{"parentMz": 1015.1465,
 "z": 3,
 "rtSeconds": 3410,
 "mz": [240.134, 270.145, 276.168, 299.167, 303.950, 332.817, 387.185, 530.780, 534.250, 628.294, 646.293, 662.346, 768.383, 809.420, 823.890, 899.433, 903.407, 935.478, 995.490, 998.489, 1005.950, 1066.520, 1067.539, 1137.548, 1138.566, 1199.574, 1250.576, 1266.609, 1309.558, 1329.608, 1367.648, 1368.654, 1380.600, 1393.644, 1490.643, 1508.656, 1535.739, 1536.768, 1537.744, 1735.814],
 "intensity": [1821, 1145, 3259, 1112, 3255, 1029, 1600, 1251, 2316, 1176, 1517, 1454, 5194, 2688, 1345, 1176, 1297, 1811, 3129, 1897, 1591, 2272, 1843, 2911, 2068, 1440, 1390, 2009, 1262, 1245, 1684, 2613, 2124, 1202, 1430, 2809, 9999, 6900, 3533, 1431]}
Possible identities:
1. EKESATFQC(cam)EVAQPATEAAWFKEETR (secure, 99%)
Theoretical neutral mass: 3042.4029 Da
Precursor error: +4.8 ppm
Share of listed intensity explained: 65%
Bonds covered: 15 of 25
Taxon: Mus musculus
Neutral mass: 3042.418 Da
Residues whose order the peaks leave open: E1-K2, S4-T6, F7-V11, P14-A15, T25-R26
Marked peaks: b2-H2O (240.134) | int. PAT (270.145) | y2 (276.168) | b3 (387.185) | y4 (534.250) | b6-H2O (628.294) | b6 (646.293) | y5 (662.346) | y13^2+ (768.383) | y6 (809.420) | y14-NH3^2+ (823.890) | b8-H2O (903.407) | y7 (995.490) | y8 (1066.520) | y9 (1137.548) | y20^2+ (1199.574) | y10 (1266.609) | b11 (1309.558) | y11 (1367.648) | y11 iso1 (1368.654) | b12 (1380.600) | y24^2+ (1393.644) | b13-H2O (1490.643) | b13 (1508.656) | y13 (1535.739)

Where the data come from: The sample was taken from Mus musculus. The enzyme used for digestion was trypsin. The measurements used Q Exactive HF as the mass spectrometer and HCD for fragmentation.